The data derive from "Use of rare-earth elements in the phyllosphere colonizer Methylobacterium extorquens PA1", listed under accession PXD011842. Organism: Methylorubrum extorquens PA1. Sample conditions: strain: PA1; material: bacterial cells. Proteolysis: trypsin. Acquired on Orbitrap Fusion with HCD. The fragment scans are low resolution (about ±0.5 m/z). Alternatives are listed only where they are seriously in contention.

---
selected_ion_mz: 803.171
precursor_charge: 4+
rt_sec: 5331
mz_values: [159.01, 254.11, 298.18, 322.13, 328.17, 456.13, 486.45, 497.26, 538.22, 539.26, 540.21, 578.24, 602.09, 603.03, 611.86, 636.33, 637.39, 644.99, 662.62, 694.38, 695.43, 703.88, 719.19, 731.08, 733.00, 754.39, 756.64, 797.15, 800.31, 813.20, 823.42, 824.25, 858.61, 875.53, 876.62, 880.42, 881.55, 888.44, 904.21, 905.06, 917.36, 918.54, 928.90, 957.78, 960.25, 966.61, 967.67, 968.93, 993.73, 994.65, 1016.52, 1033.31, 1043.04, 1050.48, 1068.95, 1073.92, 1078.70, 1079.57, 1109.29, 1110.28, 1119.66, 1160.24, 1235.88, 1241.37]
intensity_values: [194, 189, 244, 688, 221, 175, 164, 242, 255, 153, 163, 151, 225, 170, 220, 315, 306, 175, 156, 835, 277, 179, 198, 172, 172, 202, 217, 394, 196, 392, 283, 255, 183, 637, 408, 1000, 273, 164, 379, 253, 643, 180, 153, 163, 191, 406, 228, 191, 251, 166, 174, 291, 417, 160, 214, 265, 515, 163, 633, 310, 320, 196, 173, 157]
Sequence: SGAYKAPSLPFTLGKEGAGVVDALGEGVTDFR, probability 0.99
Modifications: none
Molecular formula: C144H225N37O46
Calculated mass: 3208.6404 Da
Explained intensity: 45%
Measured neutral mass: 3208.655 Da
Fragment annotation:
b5++: 254.11
y2+: 322.13
y9++: 497.26
y4+: 538.22
b6+: 578.24
y5+: 637.39
b20+++: 644.99
y6+: 694.38
y6+ isotope: 695.43
y7+: 823.42
b9+: 875.53
b9+ isotope: 876.62
y8+: 880.42
y8+ isotope: 881.55
b18++: 888.44
b19++: 917.36
b20++: 966.61
b22++: 1073.92
b23++: 1109.29
y22++ or b11+: 1119.66